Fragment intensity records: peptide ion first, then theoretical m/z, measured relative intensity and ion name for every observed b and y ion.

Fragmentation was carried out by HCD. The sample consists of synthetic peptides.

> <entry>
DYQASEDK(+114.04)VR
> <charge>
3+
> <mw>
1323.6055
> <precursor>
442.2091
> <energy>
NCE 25
[918.46,23] = y7
[847.43,65] = y6
[760.39,48] = y5
[631.35,79] = y4
[523.76,34] = y8++
[516.33,42] = y3
[459.74,76] = y7++
[424.22,100] = y6++
[407.16,39] = b3
[380.70,17] = y5++
[279.10,63] = b2
[274.19,65] = y2
[175.12,55] = y1
$$$$

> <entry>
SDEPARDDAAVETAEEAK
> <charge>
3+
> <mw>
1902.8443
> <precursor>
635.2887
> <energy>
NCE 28
[1256.54,3] = b12
[1127.50,18] = b11
[1028.43,97] = b10
[957.39,28] = b9
[947.47,9] = y9
[908.91,5] = y17++
[886.35,8] = b8
[876.43,38] = y8
[851.40,25] = y16++
[786.88,81] = y15++
[777.36,100] = y7
[738.35,7] = y14++
[679.30,3] = b13++
[656.30,3] = b6
[648.32,72] = y6
[628.77,2] = b12++
[564.25,10] = b11++
[547.27,27] = y5
[514.72,26] = b10++
[479.20,22] = b9++
[476.24,13] = y4
[443.68,4] = b8++
[438.72,6] = y8++
[347.19,7] = y3
[332.11,12] = b3
[324.66,3] = y6++
[218.15,14] = y2
[203.07,28] = b2
[147.11,4] = y1
$$$$

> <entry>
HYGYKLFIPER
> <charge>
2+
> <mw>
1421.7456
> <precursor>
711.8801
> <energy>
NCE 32
[1285.69,33] = y10
[1248.64,5] = b10
[1122.63,100] = y9
[1065.61,13] = y8
[1022.55,8] = b8
[909.46,5] = b7
[902.55,21] = y7
[774.45,34] = y6
[762.39,3] = b6
[661.37,25] = y5
[649.31,6] = b5
[643.35,32] = y10++
[561.82,5] = y9++
[521.21,9] = b4
[514.30,10] = y4
[451.78,3] = y7++
[401.21,26] = y3
[358.15,7] = b3
[301.13,75] = b2
[175.12,24] = y1
$$$$